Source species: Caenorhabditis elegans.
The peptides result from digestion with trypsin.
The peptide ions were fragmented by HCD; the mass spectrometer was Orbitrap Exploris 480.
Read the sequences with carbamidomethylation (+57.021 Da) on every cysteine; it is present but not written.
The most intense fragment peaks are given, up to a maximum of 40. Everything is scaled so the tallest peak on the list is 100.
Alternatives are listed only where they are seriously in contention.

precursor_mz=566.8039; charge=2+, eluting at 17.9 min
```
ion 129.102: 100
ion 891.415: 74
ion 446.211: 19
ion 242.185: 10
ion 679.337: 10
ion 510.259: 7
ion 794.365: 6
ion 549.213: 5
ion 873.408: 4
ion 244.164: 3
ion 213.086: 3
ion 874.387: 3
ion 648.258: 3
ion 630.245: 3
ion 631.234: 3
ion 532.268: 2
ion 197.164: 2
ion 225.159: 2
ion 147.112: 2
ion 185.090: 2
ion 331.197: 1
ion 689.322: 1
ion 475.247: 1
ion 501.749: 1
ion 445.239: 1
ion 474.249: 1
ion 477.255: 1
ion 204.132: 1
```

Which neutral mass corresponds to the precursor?
It comes to 1131.593 Da, via (m/z − 1.00728) × 2.

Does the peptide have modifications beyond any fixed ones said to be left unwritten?
Negative.

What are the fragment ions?
y1 = 147.112 | y2 = 244.164 | y3 = 331.197 | y4 = 445.239 | y5 = 532.268 | y6 = 679.337 | y7 = 794.365 | y8 = 891.415 | y8^2+ = 446.211 | y9^2+ = 510.259 | b2 = 242.185 | y1-H2O = 129.102 | y8-H2O = 873.408 | y8-NH3 = 874.387 | y9-NH3^2+ = 501.749 | b2-NH3 = 225.159 | SP internal = 185.090 | PD internal = 213.086 | PDFSNS internal = 648.258

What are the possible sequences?
  LKPDFSNSPK | confident, 99%

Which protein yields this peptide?
Elongation factor Tu, mitochondrial (tufm-1, G5ECM6), residues 475 to 484 (not unique: other genes encoding it, 1).

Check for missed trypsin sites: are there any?
Zero.

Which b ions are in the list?
b2.

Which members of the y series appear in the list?
y1, y2, y3, y4, y5, y6, y7, y8 and y9.